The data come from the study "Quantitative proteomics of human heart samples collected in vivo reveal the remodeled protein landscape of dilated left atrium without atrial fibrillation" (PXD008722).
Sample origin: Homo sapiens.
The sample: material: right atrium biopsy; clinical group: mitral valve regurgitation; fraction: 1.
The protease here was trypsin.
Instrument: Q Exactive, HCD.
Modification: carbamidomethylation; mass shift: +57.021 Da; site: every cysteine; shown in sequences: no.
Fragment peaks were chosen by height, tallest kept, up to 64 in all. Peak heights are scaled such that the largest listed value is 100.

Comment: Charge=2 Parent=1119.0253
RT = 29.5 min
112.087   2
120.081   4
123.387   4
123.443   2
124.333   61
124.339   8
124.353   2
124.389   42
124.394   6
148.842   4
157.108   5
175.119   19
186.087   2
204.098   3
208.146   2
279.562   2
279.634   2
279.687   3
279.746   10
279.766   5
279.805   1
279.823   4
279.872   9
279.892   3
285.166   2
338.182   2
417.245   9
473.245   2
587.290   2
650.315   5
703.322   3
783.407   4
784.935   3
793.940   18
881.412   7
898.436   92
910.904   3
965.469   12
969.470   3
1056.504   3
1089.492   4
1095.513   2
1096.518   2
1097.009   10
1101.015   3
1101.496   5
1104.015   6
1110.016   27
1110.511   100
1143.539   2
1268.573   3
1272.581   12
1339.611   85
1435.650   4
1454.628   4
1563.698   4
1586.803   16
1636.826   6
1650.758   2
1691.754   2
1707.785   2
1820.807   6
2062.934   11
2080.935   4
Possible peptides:
1. RQTSGGPVDASSEYQQELER - 0.99
Modified residues: none
Chemical formula: C91H145N29O37
Calculated mass: 2236.0356 Da
Bond coverage: 16 of 19
Taxon: Homo sapiens
Observed mass: 2236.036 Da
Stretches of unproven order: T3-S4, P7-V8, L18-E19
Assignments:
  112.09 Imm-R-17
  157.11 y_1-18
  175.12 y_1
  285.17 b_2
  417.25 y_3
  473.25 b_4
  587.29 b_6
  783.41 b_8
  881.41 b_9-17
  898.44 b_9
  910.90 b_17^2+
  965.47 y_7
  969.47 b_10
  1056.50 b_11
  1110.02 prec-18^2+
  1110.51 prec-17^2+
  1143.54 b_12
  1268.57 y_10
  1272.58 b_13
  1339.61 y_11
  1435.65 b_14
  1454.63 y_12
  1563.70 b_15
  1650.76 y_14
  1691.75 b_16
  1707.79 y_15
  1820.81 b_17
  2062.93 b_19
  2080.94 y_19